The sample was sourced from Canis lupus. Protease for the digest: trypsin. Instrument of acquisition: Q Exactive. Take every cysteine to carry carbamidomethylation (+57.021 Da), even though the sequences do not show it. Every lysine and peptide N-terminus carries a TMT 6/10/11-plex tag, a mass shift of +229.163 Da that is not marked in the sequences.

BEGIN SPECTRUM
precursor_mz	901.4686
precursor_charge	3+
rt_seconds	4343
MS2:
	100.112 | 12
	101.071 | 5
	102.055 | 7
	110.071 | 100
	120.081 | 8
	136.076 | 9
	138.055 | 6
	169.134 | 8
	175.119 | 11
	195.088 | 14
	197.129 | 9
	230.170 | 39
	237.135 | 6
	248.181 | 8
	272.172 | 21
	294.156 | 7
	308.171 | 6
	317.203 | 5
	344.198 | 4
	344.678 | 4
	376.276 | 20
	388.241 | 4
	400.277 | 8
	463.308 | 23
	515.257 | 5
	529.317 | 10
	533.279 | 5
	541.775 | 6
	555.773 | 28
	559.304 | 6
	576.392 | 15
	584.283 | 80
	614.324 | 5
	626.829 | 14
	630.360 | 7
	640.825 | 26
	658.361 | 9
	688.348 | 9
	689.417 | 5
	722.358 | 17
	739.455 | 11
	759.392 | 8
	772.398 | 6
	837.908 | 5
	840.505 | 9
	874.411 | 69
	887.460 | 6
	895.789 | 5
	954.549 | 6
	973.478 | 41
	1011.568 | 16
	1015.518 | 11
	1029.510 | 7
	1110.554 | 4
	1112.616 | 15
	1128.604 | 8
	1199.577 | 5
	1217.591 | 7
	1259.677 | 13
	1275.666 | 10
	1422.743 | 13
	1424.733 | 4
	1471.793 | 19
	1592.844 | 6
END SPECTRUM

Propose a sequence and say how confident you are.
SAGNEADVHGIYFTGNTYLSK
Probability correct: 99%
Runners-up: none

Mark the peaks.
y1 +K at 376.28; y2 +S at 463.31; y3 +L at 576.39; y4 +Y at 739.46; y5 +T at 840.51; y6 +N at 954.55; y7 +G at 1011.57; y8 +T at 1112.62; y9 +F at 1259.68; y10 +Y at 1422.74; y12 +GI at 1592.84; b1 +S at 317.20; b2 +A at 388.24; b4 +GN at 559.30; b5 +E at 688.35; b7 +AD at 874.41; b8 +V at 973.48; b9²⁺ +H at 555.77; b10²⁺ +G at 584.28; b11²⁺ +I at 640.83; b12²⁺ +Y at 722.36; b14-NH3²⁺ at 837.91; precursor-NH3³⁺ at 895.79; int HG at 195.09; int VH at 237.14; int VHG at 294.16; int HGI at 308.17; immonium E at 102.06; immonium H at 110.07; immonium F at 120.08; immonium Y at 136.08; whole tag at 230.17